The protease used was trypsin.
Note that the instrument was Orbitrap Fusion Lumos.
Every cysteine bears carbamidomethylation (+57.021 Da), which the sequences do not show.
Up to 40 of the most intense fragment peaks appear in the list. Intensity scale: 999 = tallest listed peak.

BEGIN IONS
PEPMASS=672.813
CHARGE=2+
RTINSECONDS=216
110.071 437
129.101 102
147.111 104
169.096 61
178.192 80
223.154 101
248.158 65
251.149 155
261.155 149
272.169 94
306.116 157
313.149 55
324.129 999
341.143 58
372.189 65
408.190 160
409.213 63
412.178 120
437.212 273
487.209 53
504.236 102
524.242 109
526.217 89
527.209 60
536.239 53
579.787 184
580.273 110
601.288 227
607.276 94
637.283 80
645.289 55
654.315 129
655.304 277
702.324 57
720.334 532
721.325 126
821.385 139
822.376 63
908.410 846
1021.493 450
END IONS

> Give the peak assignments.
147.111 y1+ +K; 248.158 y2+ +T; 408.190 y3+ +C; 720.334 y6+ +PSQ; 821.385 y7+ +T; 908.410 y8+ +S; 1021.493 y9+ +L; 579.787 y10++ +H; 324.129 b3+ +DAH; 437.212 b4+ +L; 524.242 b5+ +S; 313.149 b6++ +T; 129.101 y1-H2O+; 702.324 y6-H2O+; 306.116 b3-H2O+; 607.276 b6-H2O+; 223.154 int. HL-CO; 251.149 int. HL; 110.071 imm. H

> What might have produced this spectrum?
DAHLSTPSQCTK 99%